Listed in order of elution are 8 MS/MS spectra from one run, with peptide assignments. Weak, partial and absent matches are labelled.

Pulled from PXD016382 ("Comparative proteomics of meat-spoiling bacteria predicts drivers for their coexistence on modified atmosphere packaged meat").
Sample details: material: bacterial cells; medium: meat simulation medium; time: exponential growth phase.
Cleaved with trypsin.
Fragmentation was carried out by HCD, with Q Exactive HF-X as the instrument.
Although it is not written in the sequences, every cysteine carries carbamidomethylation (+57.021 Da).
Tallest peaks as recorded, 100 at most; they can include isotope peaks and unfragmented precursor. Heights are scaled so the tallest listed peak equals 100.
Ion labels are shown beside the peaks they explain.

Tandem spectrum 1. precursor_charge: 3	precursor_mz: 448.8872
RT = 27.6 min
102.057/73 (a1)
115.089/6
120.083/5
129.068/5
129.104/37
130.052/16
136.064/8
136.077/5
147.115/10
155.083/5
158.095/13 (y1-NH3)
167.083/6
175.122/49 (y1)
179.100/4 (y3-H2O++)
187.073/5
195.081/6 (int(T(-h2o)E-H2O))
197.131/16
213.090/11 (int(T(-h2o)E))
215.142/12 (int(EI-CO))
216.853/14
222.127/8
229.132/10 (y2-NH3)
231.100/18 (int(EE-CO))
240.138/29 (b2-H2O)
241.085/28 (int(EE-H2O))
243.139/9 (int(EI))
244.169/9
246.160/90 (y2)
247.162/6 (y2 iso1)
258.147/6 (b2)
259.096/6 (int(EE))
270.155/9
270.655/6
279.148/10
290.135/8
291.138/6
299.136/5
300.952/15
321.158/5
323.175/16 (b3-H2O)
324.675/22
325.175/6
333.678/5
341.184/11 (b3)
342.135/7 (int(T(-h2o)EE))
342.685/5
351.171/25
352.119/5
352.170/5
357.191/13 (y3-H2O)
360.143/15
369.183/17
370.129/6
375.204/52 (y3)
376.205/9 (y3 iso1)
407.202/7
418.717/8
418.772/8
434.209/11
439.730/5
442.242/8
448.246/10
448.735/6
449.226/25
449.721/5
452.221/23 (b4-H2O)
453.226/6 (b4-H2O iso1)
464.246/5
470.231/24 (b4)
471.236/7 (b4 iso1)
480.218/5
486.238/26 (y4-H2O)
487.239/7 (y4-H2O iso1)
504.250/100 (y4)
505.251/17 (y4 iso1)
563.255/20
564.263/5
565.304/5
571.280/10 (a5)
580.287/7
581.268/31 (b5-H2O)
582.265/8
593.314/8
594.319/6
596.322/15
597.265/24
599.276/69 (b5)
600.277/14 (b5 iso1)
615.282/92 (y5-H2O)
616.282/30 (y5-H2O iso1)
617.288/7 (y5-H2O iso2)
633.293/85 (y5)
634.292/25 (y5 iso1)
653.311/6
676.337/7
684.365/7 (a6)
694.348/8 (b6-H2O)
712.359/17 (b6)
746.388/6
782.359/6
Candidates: {"EKT(-h2o)EEIEEEAR": "60%", "E(-h2o)KTEEIEEEAR": "25%"}
Organism: Brochothrix thermosphacta
Observed mass: 1343.640 Da

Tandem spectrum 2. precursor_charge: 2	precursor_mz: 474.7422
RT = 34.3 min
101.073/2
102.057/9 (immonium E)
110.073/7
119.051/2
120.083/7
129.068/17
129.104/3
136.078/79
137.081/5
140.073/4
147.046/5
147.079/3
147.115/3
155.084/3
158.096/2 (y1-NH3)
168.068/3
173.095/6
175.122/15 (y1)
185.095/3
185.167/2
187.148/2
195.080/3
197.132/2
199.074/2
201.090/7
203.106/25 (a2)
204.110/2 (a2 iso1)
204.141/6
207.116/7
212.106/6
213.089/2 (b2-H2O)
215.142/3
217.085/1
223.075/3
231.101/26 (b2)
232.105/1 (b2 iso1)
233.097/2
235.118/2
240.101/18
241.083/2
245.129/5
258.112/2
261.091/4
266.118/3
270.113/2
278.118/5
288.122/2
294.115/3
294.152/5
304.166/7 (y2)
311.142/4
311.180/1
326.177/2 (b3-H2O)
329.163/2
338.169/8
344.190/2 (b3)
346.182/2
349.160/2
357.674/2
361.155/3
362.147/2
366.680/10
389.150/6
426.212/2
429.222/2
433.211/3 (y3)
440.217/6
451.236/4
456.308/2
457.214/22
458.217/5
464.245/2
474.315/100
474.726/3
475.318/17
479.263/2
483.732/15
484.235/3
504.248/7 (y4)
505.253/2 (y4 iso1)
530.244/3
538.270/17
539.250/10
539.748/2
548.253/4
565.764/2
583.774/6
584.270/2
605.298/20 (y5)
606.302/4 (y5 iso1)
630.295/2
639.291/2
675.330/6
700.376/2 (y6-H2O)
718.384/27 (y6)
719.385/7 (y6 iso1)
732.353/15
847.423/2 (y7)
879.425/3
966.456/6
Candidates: {"TELTAEER": "99%"}
Modifications: none
Formula: C38H65N11O17
Backbone bonds with an ion: 7 of 7
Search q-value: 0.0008
Organism: Brochothrix thermosphacta
Observed mass: 947.470 Da
Peptide ends: one end was not made by the enzyme

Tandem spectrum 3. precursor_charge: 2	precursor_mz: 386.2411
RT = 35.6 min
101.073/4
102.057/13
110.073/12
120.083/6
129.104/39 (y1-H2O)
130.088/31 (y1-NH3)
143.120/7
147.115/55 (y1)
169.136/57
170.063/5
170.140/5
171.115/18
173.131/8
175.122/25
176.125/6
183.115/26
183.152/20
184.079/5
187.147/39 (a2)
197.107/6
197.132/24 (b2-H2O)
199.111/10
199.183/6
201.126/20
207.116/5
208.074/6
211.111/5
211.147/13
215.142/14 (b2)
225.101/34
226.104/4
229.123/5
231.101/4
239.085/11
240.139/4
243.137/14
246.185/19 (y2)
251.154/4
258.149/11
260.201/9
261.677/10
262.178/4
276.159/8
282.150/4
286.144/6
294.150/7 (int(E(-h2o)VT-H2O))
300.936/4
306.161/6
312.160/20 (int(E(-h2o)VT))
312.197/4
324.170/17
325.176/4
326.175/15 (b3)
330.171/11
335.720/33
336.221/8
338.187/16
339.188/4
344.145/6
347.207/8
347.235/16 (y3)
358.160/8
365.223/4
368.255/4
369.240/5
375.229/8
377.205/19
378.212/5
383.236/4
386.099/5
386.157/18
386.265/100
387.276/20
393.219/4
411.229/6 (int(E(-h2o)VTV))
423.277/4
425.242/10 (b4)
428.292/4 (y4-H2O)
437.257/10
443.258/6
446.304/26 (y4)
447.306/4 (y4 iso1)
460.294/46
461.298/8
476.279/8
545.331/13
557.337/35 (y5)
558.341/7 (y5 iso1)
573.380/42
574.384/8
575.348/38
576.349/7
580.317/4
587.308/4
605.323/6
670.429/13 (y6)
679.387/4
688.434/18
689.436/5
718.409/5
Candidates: {"TLE(-h2o)VTVK": "60%", "T(-h2o)LEVTVK": "30%"}
Organism: Brochothrix thermosphacta
Observed mass: 770.468 Da

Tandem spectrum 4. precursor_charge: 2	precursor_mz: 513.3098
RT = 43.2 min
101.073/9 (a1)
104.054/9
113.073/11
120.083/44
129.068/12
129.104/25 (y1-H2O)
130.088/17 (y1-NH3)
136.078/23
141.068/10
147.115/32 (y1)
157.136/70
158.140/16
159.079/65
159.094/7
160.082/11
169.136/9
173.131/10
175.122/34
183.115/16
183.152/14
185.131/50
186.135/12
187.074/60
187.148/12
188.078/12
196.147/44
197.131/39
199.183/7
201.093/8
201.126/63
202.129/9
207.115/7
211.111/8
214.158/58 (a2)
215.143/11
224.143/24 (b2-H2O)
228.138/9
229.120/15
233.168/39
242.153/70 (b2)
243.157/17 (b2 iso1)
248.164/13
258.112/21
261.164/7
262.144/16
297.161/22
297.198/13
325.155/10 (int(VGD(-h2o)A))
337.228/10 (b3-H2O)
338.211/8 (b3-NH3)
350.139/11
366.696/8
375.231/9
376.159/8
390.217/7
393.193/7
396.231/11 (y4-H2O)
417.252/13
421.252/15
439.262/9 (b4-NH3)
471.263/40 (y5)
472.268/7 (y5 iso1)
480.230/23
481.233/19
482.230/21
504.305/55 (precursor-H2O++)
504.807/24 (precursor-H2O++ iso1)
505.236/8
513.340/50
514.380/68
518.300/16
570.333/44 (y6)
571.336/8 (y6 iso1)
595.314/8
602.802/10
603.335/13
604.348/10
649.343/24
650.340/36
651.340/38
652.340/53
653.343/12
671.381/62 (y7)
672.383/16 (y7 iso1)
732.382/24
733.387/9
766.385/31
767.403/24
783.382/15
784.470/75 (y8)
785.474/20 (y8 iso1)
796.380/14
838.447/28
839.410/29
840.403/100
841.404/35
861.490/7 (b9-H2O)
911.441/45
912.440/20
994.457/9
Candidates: {"QILTVGD(-h2o)AVK": "85%"}
Modifications: dehydration on D7
Formula: C46H80N12O14
Backbone bonds with an ion: 5 of 9
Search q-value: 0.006
Organism: Brochothrix thermosphacta
Observed mass: 1024.605 Da

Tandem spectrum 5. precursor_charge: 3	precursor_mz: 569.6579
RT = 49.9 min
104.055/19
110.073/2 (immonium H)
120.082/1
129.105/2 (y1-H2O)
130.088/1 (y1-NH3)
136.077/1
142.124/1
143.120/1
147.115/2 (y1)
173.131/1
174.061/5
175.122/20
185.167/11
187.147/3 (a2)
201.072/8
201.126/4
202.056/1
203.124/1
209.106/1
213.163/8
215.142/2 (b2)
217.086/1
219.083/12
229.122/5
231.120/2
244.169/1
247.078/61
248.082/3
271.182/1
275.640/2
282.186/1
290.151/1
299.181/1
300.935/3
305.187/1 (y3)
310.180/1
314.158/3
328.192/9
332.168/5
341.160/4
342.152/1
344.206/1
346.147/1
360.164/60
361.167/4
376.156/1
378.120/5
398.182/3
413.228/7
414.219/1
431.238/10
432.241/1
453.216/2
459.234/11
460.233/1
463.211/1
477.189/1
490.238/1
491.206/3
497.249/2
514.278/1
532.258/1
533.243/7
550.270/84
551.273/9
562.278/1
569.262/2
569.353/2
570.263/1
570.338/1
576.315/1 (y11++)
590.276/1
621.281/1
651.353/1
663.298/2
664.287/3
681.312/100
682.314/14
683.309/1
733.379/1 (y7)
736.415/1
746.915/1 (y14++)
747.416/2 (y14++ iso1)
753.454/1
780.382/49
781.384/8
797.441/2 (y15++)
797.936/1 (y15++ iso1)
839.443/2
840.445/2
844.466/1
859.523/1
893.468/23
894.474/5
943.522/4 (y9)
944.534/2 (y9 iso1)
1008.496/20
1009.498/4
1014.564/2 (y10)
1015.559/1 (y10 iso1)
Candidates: {"ITVELHAPIAIEDGTK": "90%"}
Modifications: none
Formula: C76H127N19O25
Backbone bonds with an ion: 8 of 15
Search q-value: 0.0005
Organism: Brochothrix thermosphacta
Observed mass: 1705.952 Da
Peptide ends: one end was not made by the enzyme

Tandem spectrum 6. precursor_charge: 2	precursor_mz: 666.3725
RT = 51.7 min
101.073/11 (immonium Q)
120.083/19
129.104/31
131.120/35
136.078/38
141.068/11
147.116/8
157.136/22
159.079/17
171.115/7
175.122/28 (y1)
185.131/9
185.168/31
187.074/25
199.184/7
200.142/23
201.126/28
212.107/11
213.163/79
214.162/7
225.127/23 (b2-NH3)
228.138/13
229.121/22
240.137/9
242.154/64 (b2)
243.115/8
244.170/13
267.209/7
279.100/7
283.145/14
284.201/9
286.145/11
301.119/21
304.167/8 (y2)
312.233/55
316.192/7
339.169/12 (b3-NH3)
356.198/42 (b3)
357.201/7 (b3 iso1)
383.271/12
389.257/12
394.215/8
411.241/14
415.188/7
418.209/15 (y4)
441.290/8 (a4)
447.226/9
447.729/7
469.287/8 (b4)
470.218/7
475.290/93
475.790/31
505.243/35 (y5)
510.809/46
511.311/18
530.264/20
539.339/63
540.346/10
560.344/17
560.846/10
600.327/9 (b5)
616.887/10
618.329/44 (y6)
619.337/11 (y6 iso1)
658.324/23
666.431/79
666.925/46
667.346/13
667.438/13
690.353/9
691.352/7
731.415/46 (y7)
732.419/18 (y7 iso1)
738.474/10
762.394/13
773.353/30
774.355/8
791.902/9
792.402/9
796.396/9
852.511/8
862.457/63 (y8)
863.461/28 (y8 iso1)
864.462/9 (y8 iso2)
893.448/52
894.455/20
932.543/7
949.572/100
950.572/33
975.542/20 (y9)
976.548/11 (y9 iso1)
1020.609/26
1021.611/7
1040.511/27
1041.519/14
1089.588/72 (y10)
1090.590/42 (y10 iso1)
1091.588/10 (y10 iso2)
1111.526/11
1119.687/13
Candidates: {"LQNLMLLSGGER as its M+1 isotope": "99%"}
Modifications: none
Formula: C56H99N17O18S
Backbone bonds with an ion: 9 of 11
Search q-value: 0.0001
Organism: Brochothrix thermosphacta
Observed mass: 1330.730 Da (M+1 peak)

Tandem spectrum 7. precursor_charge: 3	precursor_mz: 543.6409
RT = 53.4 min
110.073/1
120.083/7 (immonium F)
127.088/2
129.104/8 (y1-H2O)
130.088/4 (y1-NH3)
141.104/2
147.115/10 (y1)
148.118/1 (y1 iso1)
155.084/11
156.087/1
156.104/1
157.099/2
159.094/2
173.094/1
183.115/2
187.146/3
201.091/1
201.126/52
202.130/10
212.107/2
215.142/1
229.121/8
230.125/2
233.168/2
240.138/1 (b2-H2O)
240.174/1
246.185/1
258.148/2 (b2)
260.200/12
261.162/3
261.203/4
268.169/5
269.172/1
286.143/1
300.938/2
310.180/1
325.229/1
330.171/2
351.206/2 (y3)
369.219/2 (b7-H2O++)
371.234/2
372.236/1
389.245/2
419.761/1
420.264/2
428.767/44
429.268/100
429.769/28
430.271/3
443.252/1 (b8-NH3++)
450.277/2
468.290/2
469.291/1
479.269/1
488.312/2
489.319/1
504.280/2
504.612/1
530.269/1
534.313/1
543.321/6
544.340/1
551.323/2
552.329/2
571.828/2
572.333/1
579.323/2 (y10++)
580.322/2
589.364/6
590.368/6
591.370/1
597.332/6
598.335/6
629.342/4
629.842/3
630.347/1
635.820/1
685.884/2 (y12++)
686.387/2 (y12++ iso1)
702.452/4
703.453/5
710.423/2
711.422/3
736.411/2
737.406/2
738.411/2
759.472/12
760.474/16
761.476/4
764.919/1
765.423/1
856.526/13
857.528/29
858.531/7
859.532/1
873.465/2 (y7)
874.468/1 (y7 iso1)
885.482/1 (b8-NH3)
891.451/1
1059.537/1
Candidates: {"KENVVGKFVEFFGK as its M+1 isotope": "45%"}
Observed mass: 1627.901 Da (M+1 peak)

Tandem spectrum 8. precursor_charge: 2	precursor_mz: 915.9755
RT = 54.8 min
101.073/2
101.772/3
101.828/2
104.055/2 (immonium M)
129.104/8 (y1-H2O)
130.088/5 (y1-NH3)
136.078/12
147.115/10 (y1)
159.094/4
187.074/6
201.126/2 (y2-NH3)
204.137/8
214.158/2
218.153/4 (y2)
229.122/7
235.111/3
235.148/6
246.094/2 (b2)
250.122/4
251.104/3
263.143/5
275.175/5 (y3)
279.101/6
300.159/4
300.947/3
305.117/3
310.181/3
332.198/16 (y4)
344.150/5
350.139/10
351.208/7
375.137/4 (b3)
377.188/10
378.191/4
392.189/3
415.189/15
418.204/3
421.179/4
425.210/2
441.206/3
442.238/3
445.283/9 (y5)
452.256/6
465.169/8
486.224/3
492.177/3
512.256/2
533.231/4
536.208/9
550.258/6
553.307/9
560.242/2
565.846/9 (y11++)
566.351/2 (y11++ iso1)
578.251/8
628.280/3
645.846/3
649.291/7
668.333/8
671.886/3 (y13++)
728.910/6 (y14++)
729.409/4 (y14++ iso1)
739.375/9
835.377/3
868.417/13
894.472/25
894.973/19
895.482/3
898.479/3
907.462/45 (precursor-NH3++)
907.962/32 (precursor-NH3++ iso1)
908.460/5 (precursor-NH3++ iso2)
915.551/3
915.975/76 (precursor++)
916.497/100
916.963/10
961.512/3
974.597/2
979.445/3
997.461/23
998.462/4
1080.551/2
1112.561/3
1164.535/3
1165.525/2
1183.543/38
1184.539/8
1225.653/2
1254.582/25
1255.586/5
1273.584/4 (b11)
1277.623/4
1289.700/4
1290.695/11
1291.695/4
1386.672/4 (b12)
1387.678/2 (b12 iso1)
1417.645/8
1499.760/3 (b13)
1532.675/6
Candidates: {"(carb)-AMENPDRPFTAIIGGAK": "85%"}
Modifications: carbamylation on the N-terminus
Formula: C79H127N23O25S
Backbone bonds with an ion: 10 of 16
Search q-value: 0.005
Organism: Brochothrix thermosphacta
Observed mass: 1829.936 Da